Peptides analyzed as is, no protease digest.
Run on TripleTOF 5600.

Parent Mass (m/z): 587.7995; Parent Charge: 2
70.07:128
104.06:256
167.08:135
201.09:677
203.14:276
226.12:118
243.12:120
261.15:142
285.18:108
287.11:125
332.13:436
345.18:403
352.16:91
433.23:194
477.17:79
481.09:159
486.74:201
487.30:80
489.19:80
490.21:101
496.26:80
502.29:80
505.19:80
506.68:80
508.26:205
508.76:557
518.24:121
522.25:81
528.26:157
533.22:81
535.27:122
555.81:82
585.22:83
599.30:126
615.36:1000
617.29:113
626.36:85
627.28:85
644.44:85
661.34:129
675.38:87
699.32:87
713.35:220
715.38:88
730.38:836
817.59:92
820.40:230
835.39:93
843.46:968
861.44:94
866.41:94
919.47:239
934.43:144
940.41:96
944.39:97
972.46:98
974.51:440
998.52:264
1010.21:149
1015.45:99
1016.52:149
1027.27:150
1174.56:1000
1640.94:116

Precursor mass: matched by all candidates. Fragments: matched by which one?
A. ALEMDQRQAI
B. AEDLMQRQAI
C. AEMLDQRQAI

It's C: AEMLDQRQAI.

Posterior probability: 99%
Assignments: 104.06 = imm(M) | 201.09 = b2 | 203.14 = y2 | 332.13 = b3 | 486.74 = b8^2+ | 487.30 = y4 | 522.25 = b9^2+ | 528.26 = int. DQRQ | 615.36 = y5 | 713.35 = y6-17 | 730.38 = y6 | 843.46 = y7 | 972.46 = b8 | 974.51 = y8